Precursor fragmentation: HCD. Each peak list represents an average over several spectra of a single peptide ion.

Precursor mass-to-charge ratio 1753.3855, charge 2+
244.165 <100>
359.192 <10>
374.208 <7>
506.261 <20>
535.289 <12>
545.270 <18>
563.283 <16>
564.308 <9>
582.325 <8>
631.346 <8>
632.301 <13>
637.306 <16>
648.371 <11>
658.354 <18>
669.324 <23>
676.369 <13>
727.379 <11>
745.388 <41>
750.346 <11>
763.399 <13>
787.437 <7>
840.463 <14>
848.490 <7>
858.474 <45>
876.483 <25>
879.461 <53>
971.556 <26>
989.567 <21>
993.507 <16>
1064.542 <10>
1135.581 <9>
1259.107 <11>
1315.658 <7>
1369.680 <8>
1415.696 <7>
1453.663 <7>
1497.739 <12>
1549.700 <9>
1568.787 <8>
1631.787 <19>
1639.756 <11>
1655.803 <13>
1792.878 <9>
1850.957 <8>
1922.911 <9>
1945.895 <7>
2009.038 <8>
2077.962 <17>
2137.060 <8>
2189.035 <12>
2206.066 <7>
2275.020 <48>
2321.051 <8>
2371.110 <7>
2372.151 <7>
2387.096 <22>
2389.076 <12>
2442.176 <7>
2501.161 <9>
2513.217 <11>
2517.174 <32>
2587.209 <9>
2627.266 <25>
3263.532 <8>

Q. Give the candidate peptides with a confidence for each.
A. LAGTGYLSILPVDQGVEHSAGASFAANPLYFDPK, firm, 99%

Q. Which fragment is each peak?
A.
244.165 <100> [y2]
359.192 <10> [y3]
374.208 <7> [internal-PLY]
506.261 <20> [y4]
535.289 <12> [a6]
545.270 <18> [b6-H2O]
563.283 <16> [b6]
564.308 <9> [?]
582.325 <8> [?]
631.346 <8> [?]
632.301 <13> [?]
637.306 <16> [?]
648.371 <11> [a7]
658.354 <18> [b7-H2O]
669.324 <23> [y5]
676.369 <13> [b7]
727.379 <11> [?]
745.388 <41> [b8-H2O]
750.346 <11> [?]
763.399 <13> [b8]
787.437 <7> [?]
840.463 <14> [?]
848.490 <7> [a9]
858.474 <45> [b9-H2O]
876.483 <25> [b9]
879.461 <53> [y7]
971.556 <26> [b10-H2O]
989.567 <21> [b10]
993.507 <16> [y8]
1064.542 <10> [y9]
1135.581 <9> [y10]
1259.107 <11> [y24 2+]
1315.658 <7> [y25 2+]
1369.680 <8> [y12]
1415.696 <7> [y27 2+]
1453.663 <7> [?]
1497.739 <12> [y14]
1549.700 <9> [?]
1568.787 <8> [y15]
1631.787 <19> [b32 2+]
1639.756 <11> [?]
1655.803 <13> [y16]
1792.878 <9> [y17]
1850.957 <8> [b18]
1922.911 <9> [?]
1945.895 <7> [?]
2009.038 <8> [b20]
2077.962 <17> [y20]
2137.060 <8> [b22]
2189.035 <12> [y21-NH3]
2206.066 <7> [y21]
2275.020 <48> [?]
2321.051 <8> [y22]
2371.110 <7> [?]
2372.151 <7> [?]
2387.096 <22> [?]
2389.076 <12> [?]
2442.176 <7> [?]
2501.161 <9> [?]
2513.217 <11> [?]
2517.174 <32> [y24]
2587.209 <9> [?]
2627.266 <25> [b27]
3263.532 <8> [?]